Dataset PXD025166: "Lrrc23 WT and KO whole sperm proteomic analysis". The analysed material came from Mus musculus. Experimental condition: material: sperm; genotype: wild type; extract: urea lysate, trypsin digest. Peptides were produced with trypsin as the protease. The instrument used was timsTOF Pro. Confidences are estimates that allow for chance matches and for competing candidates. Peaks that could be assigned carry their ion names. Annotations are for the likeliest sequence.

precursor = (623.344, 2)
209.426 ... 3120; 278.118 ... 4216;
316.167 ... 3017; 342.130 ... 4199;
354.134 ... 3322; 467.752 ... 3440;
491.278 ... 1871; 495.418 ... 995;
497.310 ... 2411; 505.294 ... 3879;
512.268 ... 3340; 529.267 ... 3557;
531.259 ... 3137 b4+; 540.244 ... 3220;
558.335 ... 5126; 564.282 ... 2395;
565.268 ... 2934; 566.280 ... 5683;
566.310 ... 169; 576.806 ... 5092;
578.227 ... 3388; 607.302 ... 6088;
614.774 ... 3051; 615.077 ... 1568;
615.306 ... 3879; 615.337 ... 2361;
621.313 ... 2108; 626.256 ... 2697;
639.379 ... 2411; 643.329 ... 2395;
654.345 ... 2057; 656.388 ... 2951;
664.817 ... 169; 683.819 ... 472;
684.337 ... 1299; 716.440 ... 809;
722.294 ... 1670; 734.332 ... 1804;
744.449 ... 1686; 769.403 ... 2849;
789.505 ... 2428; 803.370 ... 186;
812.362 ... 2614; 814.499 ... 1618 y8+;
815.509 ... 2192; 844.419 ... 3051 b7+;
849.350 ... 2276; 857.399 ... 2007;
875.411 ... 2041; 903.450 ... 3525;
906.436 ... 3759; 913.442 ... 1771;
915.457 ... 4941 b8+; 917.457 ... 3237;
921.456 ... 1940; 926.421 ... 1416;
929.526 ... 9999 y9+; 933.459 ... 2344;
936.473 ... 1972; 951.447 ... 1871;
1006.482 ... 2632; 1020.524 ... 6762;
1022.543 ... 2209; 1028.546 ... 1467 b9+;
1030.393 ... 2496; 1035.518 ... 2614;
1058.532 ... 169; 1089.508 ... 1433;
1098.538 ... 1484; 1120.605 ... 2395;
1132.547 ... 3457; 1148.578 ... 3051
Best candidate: M(+57.02)KDVIAEAIAK, 0.35 / something else, 0.65